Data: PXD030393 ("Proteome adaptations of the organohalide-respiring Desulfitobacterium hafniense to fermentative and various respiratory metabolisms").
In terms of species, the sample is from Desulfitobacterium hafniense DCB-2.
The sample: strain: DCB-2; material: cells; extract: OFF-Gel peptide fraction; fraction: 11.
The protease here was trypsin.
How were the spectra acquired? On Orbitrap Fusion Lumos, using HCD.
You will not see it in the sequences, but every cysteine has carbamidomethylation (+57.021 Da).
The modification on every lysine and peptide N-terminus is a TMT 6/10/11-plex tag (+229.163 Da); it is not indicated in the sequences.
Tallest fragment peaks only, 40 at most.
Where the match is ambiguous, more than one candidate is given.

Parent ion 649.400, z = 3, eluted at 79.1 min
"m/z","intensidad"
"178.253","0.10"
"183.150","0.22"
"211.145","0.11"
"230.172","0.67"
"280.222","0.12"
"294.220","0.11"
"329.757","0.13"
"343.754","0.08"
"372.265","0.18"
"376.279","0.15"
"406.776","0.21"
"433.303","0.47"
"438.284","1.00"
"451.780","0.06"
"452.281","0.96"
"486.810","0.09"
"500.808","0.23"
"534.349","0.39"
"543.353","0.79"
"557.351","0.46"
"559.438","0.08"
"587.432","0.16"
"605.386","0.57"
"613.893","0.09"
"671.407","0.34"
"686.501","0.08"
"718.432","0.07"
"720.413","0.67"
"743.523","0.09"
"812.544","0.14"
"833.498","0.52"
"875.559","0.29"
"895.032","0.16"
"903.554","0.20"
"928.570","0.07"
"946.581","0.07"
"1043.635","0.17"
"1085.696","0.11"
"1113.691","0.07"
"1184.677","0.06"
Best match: KVGCPIIDATGK
Match confidence: 99%
From protein: Putative pyruvate, phosphate dikinase regulatory protein (Dhaf_4252, B8FUI8)
Taxon: Desulfitobacterium hafniense
Precursor neutral mass: 1945.178 Da
Stretches of unproven order: none
Fragment assignments:
PI-CO internal: 183.150
PI internal: 211.145
cleaved tag: 230.172
b1++: 294.220
b2++: 343.754
b3++: 372.265
y1: 376.279
y2: 433.303
b4++: 452.281
b5++: 500.808
y3: 534.349
b6++: 557.351
a1: 559.438
b1: 587.432
y4: 605.386
b7++: 613.893
b8++: 671.407
b2: 686.501
y5: 720.413
b3: 743.523
y6: 833.498
a4: 875.559
b4: 903.554
y7-H2O: 928.570
y7: 946.581
y8: 1043.635
a6: 1085.696
b6: 1113.691